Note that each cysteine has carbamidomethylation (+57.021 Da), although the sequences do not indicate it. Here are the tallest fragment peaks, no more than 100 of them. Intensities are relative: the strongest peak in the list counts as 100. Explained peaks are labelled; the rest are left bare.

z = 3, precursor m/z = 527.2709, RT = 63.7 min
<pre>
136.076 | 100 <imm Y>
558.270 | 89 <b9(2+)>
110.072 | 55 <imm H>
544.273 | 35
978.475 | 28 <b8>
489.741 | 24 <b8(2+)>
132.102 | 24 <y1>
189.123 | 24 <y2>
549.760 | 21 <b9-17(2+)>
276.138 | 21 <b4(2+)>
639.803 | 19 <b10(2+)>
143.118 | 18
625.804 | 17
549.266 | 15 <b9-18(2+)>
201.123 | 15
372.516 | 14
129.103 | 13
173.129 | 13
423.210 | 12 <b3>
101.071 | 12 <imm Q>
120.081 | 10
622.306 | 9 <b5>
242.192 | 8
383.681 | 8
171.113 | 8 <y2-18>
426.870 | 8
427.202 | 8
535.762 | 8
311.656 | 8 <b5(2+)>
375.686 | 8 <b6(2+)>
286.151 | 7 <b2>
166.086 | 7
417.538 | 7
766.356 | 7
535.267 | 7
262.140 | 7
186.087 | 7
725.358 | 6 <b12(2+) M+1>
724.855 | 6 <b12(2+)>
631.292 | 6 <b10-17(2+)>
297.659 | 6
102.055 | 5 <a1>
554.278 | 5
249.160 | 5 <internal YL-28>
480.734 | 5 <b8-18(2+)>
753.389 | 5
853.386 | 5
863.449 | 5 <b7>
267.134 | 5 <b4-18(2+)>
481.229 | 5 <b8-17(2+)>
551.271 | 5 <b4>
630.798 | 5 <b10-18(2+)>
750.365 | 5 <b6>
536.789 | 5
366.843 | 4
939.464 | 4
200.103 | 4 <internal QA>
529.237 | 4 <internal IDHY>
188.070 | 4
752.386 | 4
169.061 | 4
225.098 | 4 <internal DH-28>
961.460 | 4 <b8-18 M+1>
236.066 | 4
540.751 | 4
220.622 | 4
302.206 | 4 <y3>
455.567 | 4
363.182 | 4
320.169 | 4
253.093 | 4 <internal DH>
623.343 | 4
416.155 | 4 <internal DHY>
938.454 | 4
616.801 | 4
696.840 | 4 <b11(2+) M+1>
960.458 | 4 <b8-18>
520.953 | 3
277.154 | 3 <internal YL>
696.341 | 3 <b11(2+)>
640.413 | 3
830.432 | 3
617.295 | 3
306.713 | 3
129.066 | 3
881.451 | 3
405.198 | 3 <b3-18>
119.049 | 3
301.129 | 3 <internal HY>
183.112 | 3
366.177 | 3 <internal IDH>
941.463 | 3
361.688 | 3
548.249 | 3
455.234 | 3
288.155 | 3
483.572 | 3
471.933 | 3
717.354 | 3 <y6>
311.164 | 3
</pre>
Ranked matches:
#1 ERHQAQIDHYLGL (confidence 99%)
Modified residues: none
Elemental formula: C69H106N22O21
Calculated mass: 1578.7903 Da
Error: +0.4 ppm
Cleavages seen: 11 of 12
Protein match: Reticulon-4 (RTN4, Q9NQC3)

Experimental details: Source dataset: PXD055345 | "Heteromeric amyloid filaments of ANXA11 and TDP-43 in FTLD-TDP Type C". Biological source: Homo sapiens. Sarkosyl-insoluble filaments were extracted from cortex of individuals with FTLD-TDP Type C and analysed by chymotryptic peptide mass spectrometry. The aim was to identify the proteins that make up the filaments, including ANXA11 together with TDP-43. Runs are STAGE-tip peptide fractions from two individuals. Conditions of this sample: material: prefrontal cortex, sarkosyl-insoluble filament extract; clinical group: FTLD-TDP type C; extract: sarkosyl-insoluble, chymotrypsin digest; fraction: 3. Digestion enzyme: chymotrypsin. The instrument was Q Exactive Plus, and the fragmentation method was HCD.